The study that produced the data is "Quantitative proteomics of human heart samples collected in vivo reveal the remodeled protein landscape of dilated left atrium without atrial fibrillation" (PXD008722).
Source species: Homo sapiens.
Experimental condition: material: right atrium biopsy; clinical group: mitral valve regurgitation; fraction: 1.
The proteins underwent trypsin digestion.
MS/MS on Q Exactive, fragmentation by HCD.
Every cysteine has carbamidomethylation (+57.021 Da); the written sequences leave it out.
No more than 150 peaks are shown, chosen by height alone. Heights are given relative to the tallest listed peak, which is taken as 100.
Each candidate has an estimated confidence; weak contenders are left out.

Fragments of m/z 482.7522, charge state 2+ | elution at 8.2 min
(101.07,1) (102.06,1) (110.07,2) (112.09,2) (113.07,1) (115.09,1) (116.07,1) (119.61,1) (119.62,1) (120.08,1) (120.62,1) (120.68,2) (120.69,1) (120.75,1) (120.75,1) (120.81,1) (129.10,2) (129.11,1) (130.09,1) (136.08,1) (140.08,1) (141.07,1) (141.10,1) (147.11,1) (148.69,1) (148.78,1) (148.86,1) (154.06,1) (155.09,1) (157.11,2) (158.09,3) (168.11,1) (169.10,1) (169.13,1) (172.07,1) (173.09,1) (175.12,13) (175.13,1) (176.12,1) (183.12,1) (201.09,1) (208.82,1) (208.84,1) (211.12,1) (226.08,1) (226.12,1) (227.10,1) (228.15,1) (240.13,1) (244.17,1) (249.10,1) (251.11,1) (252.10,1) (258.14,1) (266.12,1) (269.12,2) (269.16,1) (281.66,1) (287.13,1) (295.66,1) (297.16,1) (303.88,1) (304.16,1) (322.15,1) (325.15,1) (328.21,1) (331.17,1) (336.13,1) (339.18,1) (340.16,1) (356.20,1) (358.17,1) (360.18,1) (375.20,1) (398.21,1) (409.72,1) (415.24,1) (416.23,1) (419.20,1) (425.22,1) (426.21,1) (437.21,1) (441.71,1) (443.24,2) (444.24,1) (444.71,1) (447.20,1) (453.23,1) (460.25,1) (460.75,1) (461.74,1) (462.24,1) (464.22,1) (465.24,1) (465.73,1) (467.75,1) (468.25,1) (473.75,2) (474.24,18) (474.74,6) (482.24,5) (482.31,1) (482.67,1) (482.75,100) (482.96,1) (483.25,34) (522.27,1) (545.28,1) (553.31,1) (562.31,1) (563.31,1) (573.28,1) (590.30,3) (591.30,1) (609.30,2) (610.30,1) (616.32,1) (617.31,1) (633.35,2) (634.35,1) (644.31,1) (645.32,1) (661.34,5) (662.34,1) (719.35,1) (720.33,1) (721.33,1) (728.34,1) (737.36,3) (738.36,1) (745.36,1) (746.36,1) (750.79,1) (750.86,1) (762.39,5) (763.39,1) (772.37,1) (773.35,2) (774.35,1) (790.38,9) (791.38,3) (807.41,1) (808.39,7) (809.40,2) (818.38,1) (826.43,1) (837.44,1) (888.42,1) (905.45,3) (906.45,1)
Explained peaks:
| m/z | ion |
|---|---|
| 101.07 | immonium Q |
| 102.06 | immonium E |
| 112.09 | immonium R-17 |
| 120.08 | immonium F |
| 129.11 | a(1) |
| 157.11 | y(1)-18 |
| 158.09 | y(1)-17 |
| 173.09 | int(AE-28) |
| 175.12 | y(1) |
| 176.12 | y(1)+i |
| 201.09 | int(AE) |
| 211.12 | b(2)-17 |
| 228.15 | b(2) |
| 287.13 | y(2)-17 |
| 295.66 | b(5)^2 |
| 304.16 | y(2) |
| 328.21 | a(3) |
| 331.17 | b(6)^2 |
| 339.18 | b(3)-17 |
| 356.20 | b(3) |
| 358.17 | y(3)-17 |
| 360.18 | y(6)-18^2 |
| 375.20 | y(3) |
| 415.24 | a(4) |
| 425.22 | b(4)-18 |
| 426.21 | b(4)-17 |
| 443.24 | b(4) |
| 444.24 | b(4)+i |
| 473.75 | p-18^2 |
| 474.24 | p-17^2 |
| 474.74 | p-17^2+i |
| 482.75 | p^2 |
| 483.25 | p^2+i |
| 522.27 | y(4) |
| 562.31 | a(5) |
| 563.31 | a(5)+i |
| 573.28 | b(5)-17 |
| 590.30 | b(5) |
| 591.30 | b(5)+i |
| 609.30 | y(5) |
| 610.30 | y(5)+i |
| 633.35 | a(6) |
| 634.35 | a(6)+i |
| 644.31 | b(6)-17 |
| 645.32 | b(6)-17+i |
| 661.34 | b(6) |
| 662.34 | b(6)+i |
| 719.35 | y(6)-18 |
| 720.33 | y(6)-17 |
| 737.36 | y(6) |
| 738.36 | y(6)+i |
| 762.39 | a(7) |
| 763.39 | a(7)+i |
| 772.37 | b(7)-18 |
| 773.35 | b(7)-17 |
| 774.35 | b(7)-17+i |
| 790.38 | b(7) |
| 791.38 | b(7)+i |
| 808.39 | y(7) |
| 809.40 | y(7)+i |
Possible peptides: {"RAQSFAER": "99%"}
Modified residues: none | Calculated mass: 963.4886 Da | Mass error: +1.3 ppm | Bond coverage: 7 of 7 | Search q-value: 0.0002 | Organism: Homo sapiens | Measured neutral mass: 963.490 Da | Order taken from the database: none